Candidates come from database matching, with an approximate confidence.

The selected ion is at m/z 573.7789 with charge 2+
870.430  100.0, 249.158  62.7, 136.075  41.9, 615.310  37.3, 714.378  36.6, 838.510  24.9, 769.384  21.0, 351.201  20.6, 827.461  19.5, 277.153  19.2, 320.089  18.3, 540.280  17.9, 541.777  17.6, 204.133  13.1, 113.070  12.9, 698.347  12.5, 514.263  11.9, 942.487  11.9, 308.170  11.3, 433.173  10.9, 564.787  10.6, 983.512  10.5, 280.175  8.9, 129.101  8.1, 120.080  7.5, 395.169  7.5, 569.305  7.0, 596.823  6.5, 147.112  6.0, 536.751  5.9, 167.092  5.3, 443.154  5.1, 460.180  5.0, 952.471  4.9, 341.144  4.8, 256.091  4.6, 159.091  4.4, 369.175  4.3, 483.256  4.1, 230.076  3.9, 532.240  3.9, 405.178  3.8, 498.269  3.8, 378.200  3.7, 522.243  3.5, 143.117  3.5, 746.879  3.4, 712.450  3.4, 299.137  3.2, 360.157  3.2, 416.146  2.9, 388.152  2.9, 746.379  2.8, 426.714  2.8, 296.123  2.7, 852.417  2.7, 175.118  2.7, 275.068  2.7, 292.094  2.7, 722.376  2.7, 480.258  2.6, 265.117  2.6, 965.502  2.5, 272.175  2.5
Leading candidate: (+57.02)-M(+15.99)DLVTYFGK (fairly high)
PTMs: carbamidomethylation on the N-terminus and oxidation on M1 | Chemical formula: C52H79N11O16S | Theoretical neutral mass: 1145.5427 Da | Mass error: +0.5 ppm | Bond coverage: 8 of 8 | Protein: 2',3'-cyclic-nucleotide 3'-phosphodiesterase (CNP, P09543) | Location: 236-244 | Organism: Homo sapiens | Stretches of unproven order: none
Peak labels: 120.080 = imm F, 129.101 = y1-H2O, 136.075 = imm Y, 147.112 = y1, 204.133 = y2, 256.091 = b2-CH4SO, 292.094 = a2, 320.089 = b2, 351.201 = y3, 369.175 = b3-CH4SO, 405.178 = a3, 433.173 = b3, 514.263 = y4, 532.240 = b4, 541.777 = parent-CH4SO^2, 615.310 = y5, 714.378 = y6, 827.461 = y7, 942.487 = y8

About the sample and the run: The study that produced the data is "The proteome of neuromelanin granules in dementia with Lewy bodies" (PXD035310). In terms of species, the sample is from Homo sapiens. Laser microdissected neuromelanin granules or surrounding substantia nigra tissue; formic acid, sonication, DTT/iodoacetamide, trypsin digestion; nano LC C18 105 min gradient on Orbitrap Fusion Lumos, DDA with HCD or PRM; label-free quantification. The proteins were cleaved with trypsin. Spectra from Orbitrap Fusion Lumos, fragmentation method HCD.